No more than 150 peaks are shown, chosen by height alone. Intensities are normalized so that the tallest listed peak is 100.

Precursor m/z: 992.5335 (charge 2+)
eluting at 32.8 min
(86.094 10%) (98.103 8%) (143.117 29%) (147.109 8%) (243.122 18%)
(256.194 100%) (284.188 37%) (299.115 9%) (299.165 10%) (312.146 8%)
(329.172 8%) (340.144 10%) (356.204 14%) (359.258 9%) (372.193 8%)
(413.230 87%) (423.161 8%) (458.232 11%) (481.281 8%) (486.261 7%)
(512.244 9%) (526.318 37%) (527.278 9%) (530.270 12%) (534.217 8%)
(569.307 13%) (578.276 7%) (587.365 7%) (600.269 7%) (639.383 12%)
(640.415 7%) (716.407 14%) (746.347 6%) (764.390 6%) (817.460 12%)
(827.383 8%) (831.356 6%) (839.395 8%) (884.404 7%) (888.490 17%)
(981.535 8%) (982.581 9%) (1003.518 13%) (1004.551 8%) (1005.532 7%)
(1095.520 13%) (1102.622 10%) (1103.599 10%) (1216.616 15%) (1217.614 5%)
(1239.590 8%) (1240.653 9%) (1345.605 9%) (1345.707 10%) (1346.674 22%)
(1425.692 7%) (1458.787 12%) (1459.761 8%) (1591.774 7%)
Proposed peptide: [Carbamidomethyl]-IIELLENVDATEIDVLK (prob. 75%)
Ion assignments: 86.094 L/I immonium; 143.117 a1; 147.109 y1; 256.194 a2; 284.188 b2; 359.258 y3; 413.230 b3; 526.318 b4; 587.365 y5; 639.383 b5; 716.407 y6; 817.460 y7; 888.490 y8; 981.535 b8; 1003.518 y9; 1216.616 y11; 1217.614 y11 M+1; 1345.707 y12; 1458.787 y13

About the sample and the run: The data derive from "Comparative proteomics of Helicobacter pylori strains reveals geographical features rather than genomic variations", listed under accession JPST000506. Protein cleavage by trypsin.